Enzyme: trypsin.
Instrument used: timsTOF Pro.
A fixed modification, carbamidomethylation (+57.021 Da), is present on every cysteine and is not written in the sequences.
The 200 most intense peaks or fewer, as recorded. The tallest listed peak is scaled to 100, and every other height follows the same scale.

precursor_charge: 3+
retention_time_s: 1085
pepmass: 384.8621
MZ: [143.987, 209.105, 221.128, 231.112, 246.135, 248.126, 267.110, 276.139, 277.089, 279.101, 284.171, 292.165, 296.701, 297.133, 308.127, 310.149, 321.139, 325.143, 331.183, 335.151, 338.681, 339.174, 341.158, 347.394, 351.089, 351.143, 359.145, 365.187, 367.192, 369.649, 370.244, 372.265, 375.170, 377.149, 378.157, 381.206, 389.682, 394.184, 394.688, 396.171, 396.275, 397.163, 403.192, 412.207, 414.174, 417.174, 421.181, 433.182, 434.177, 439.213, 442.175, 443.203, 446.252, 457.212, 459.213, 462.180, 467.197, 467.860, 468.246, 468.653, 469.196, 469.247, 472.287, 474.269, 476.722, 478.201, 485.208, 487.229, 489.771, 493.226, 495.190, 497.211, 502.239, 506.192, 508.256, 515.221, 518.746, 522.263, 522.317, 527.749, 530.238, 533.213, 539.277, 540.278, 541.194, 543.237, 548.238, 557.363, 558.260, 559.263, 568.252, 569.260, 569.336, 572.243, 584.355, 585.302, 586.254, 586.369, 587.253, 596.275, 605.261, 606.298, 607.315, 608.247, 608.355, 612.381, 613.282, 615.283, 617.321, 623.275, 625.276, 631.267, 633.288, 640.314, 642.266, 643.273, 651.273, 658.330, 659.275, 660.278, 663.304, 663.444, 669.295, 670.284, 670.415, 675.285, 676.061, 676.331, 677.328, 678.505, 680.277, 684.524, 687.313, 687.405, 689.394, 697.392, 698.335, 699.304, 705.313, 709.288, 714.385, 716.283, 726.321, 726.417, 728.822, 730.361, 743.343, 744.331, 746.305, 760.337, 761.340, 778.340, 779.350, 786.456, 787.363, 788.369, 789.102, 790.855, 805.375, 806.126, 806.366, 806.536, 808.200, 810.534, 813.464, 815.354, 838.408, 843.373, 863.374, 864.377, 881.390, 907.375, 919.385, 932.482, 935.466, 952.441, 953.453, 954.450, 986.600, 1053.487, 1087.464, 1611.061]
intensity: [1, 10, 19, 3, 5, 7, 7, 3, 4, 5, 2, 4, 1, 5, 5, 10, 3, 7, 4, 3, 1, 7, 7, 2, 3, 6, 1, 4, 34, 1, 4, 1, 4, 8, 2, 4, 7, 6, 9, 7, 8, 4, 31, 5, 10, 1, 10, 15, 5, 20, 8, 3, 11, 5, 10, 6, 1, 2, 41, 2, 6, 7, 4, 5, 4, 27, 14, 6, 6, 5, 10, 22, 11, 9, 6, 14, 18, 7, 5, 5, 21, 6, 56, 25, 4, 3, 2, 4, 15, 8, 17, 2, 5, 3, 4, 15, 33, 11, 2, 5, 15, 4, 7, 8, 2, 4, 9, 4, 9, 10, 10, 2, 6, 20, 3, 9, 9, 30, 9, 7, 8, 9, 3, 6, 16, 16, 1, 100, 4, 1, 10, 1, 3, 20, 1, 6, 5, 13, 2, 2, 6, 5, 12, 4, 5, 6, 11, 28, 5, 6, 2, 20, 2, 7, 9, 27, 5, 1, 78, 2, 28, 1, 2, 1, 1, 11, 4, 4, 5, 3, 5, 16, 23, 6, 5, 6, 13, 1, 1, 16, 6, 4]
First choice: VTFEHATGYK - 99%
Mods: none | Molecular formula: C53H77N13O16 | Precursor error: +2.9 ppm | Share of listed intensity explained: 31% | Backbone bonds with an ion: 7 of 9 | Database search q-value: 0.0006 | Precursor neutral mass: 1151.564 Da
Labelled peaks: 310.149 [int(HAT)], 367.192 [y3], 394.184 [y7-H2O++], 403.192 [y7++], 414.174 [int(FEH)], 459.213 [b4-H2O], 468.246 [y4], 469.247 [y4 isotope], 476.722 [y8++], 485.208 [int(FEHA)], 515.221 [int(TFEH)], 539.277 [y5], 540.278 [y5 isotope], 596.275 [b5-H2O], 658.330 [y6-H2O], 676.331 [y6], 677.328 [y6 isotope], 787.363 [y7-H2O], 805.375 [y7], 952.441 [y8], 1053.487 [y9]